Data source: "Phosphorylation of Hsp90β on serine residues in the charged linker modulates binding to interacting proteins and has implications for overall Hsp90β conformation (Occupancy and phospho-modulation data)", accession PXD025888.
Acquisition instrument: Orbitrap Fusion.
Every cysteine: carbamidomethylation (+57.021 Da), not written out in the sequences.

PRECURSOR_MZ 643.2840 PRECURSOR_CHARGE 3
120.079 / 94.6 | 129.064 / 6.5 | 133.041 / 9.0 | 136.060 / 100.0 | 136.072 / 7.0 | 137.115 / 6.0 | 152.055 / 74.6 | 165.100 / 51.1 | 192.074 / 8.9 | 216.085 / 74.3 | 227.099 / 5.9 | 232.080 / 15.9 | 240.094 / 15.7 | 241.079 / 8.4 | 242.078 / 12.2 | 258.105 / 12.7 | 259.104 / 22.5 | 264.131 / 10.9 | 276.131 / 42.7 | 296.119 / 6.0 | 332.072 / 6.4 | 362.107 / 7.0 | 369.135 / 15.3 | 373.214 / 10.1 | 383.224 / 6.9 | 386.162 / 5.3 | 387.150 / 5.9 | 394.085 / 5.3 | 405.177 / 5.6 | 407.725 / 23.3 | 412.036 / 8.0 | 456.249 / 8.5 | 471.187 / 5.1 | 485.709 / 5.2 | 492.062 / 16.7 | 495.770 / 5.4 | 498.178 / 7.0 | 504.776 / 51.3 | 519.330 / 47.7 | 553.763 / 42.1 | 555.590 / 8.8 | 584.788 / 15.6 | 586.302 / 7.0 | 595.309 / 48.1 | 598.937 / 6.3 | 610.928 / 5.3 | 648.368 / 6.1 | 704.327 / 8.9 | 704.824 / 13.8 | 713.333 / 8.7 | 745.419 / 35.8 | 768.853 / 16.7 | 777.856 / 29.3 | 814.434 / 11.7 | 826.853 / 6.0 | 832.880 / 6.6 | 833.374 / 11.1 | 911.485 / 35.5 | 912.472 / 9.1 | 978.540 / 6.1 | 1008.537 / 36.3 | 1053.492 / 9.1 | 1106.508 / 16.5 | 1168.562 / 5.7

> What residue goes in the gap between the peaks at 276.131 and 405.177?
Measured gap 129.046 versus residue mass 129.043: a match to glutamate (E).

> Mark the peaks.
519.330 y4 | 648.368 y5 | 745.419 y6 | 373.214 y6(2+) | 1106.508 y9 | 553.763 y9(2+) | 826.853 y13(2+) | 276.131 b2 | 405.177 b3 | 137.115 y1-H2O | 814.434 y7-H3PO4 | 407.725 y7-H3PO4(2+) | 911.485 y8-H3PO4 | 456.249 y8-H3PO4(2+) | 1008.537 y9-H3PO4 | 504.776 y9-H3PO4(2+) | 1168.562 y10-H3PO4 | 584.788 y10-H3PO4(2+) | 713.333 y12-H3PO4(2+) | 777.856 y13-H3PO4(2+) | 259.104 b2-NH3 | 227.099 internal PE | 240.094 internal QE-H2O | 258.105 internal QE | 362.107 internal PPS[+79.9663] | 369.135 internal EQE-H2O | 386.162 internal QEQ | 387.150 internal EQE | 120.079 immonium F | 133.041 immonium C(cam)

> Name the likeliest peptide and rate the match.
FQEQECPPS[+79.9663]PEPTR[+10.0083]K[+8.0142] [0.99]

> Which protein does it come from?
Ras-related protein R-Ras2 (RRAS2, P62070), residues 178 to 192.

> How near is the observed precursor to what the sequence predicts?
With a calculated m/z of 643.2840, the error comes to 0.0 ppm.